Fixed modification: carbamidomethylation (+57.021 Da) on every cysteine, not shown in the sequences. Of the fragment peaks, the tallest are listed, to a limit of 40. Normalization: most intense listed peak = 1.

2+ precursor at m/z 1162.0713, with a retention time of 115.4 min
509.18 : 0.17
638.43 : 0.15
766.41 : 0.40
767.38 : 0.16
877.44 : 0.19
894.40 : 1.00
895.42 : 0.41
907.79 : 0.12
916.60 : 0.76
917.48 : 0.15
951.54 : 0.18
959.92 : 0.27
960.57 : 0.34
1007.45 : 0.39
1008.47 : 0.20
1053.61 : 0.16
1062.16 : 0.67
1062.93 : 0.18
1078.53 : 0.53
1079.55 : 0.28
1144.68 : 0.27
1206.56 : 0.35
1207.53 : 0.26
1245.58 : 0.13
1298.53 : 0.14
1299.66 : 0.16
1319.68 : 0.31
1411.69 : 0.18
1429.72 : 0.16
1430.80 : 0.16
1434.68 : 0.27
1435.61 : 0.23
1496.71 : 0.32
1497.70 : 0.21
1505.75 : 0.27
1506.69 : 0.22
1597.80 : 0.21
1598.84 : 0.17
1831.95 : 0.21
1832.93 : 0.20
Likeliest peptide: SIGFSPTQADLQAIQQEYGNR, 99%
Calculated monoisotopic mass: 2322.1240 Da
Mass error: +1.7 ppm
Explained intensity: 78%
Cleavages seen: 13 of 20
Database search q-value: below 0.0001
Measured neutral mass: 2322.128 Da
Stretches of unproven order: S1-I2, G3-F4, P6-Q8, Y18-R21
Annotation:
* 509.18 = y4
* 638.43 = y5
* 766.41 = y6
* 894.40 = y7
* 1007.45 = y8
* 1078.53 = y9
* 1206.56 = y10
* 1319.68 = y11
* 1434.68 = y12
* 1505.75 = y13
* 1831.95 = y16
* 916.60 = y16^2+
* 959.92 = y17^2+
* 1062.16 = y19^2+
* 1245.58 = b12
* 1429.72 = b14
* 877.44 = y7-17
* 1299.66 = b13-17
* 1411.69 = b14-18
* 767.38 = y6 isotope
* 895.42 = y7 isotope
* 1008.47 = y8 isotope
* 1079.55 = y9 isotope
* 1207.53 = y10 isotope
* 1430.80 = b14 isotope
* 1435.61 = y12 isotope
* 1506.69 = y13 isotope
* 1832.93 = y16 isotope

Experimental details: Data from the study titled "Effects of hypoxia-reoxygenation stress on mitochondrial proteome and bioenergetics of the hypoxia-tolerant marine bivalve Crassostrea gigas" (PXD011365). Organism: Magallana gigas. Recorded for this sample: material: gill mitochondria; extract: phosphoprotein-enriched mitochondrial proteins. The digestion used trypsin. Dissociation method: CID. Fragment m/z values are accurate only to about 0.5.